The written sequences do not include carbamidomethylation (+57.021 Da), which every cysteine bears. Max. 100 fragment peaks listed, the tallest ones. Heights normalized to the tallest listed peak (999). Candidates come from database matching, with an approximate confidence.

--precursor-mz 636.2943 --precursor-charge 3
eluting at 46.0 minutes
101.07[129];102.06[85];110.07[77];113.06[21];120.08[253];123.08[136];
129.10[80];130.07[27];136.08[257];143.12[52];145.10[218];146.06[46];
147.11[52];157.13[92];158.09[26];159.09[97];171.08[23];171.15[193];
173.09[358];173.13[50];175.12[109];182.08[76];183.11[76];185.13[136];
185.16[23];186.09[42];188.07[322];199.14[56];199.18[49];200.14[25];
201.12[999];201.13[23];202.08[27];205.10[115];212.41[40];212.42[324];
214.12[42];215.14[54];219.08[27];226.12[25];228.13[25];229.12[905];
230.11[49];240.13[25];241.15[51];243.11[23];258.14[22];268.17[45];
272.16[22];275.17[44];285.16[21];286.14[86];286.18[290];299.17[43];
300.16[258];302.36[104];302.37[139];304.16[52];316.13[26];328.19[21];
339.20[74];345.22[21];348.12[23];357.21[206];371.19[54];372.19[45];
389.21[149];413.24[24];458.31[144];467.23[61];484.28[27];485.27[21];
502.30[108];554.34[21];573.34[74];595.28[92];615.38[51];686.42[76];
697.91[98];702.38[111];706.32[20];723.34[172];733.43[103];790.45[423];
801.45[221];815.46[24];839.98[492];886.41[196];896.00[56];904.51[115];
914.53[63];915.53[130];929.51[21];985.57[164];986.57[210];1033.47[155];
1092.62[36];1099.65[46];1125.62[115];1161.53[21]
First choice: DLAVDMTQFYQQYER
Match confidence: 99%
PTMs: none | Explained intensity: 34% | Cleavages seen: 10 of 14
Ion assignments: 101.07 is Imm-Q, 102.06 is Imm-E, 120.08 is Imm-F, 136.08 is Imm-Y, 158.09 is y1-NH3, 175.12 is y1, 201.12 is a2, 229.12 is b2, 272.16 is a3, 286.14 is int AVD, 300.16 is b3, 304.16 is y2, 348.12 is int DMT, 467.23 is y3, 595.28 is y4, 706.32 is y5-NH3, 723.34 is y5, 886.41 is y6, 1033.47 is y7, 1161.53 is y8
Probable co-eluting peptide: TAIAIDAIINQK, charge 2, m/z 635.87; its peaks: 147.11 is y1, 173.09 is b2, 275.17 is y2, 286.18 is b3, 357.21 is b4, 389.21 is y3, 502.30 is y4, 615.38 is y5, 686.42 is y6, 801.45 is y7, 914.53 is y8, 985.57 is y9

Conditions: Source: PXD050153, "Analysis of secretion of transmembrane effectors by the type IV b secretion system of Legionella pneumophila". The sample was taken from Legionella pneumophila. Proteolysis was carried out with trypsin. How were the spectra acquired? On Q Exactive, using HCD.